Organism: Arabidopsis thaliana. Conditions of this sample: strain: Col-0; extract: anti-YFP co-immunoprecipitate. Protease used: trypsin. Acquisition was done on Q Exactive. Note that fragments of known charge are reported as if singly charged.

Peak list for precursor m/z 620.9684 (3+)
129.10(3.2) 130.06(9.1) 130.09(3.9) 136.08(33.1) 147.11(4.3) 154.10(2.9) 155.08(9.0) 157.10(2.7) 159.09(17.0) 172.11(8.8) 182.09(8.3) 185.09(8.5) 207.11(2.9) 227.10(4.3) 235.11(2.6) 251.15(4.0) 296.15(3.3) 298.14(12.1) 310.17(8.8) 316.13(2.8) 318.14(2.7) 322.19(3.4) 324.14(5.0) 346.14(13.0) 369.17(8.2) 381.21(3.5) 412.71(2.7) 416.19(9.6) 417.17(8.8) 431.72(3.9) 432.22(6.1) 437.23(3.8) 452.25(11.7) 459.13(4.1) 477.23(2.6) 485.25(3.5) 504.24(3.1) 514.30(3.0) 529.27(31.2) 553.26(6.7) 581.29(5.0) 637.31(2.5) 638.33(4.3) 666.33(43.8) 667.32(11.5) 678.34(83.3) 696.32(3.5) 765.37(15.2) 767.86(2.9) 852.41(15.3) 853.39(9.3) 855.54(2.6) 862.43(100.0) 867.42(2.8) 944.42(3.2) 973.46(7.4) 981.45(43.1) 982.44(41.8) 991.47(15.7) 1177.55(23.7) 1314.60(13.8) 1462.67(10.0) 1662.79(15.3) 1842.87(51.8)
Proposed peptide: QAYAIHWEPSPEAAYK
Match confidence: very strong, 99%
Could also be: none in contention
Modifications: none; Elemental formula: C87H121N21O25; Calculated monoisotopic mass: 1859.8842 Da; Precursor error: -0.5 ppm; Intensity explained: 84%
Annotation: {"862.43": "y8", "678.34": "y6", "666.33": "b6-H2O", "981.45": "b8-H2O", "982.44": "b8-NH3", "136.08": "imm(Y)", "529.27": "b5-H2O", "1177.55": "y10", "159.09": "imm(W)", "991.47": "y9", "852.41": "b7-H2O", "765.37": "y7", "1314.60": "y11", "346.14": "b3-NH3", "298.14": "int PEA", "452.25": "y4", "667.32": "b6-NH3", "1462.67": "b13-H2O", "416.19": "b4-H2O", "853.39": "b7-NH3", "310.17": "y2", "172.11": "a2", "417.17": "b4-NH3", "185.09": "int PS", "182.09": "b2-H2O", "369.17": "int PEAA", "973.46": "y9-H2O", "553.26": "int PSPEAA", "324.14": "int HW", "581.29": "y5", "227.10": "int EP", "147.11": "y1", "251.15": "int IH", "130.09": "y1-NH3", "431.72": "y8^2+", "437.23": "int IHW", "696.32": "b12-H2O^2+", "381.21": "y3", "485.25": "int YAIH", "322.19": "int AIH", "296.15": "int HW-CO", "129.10": "y1-H2O", "207.11": "int AY-CO", "316.13": "int WE", "157.10": "int PS-CO", "235.11": "int AY"}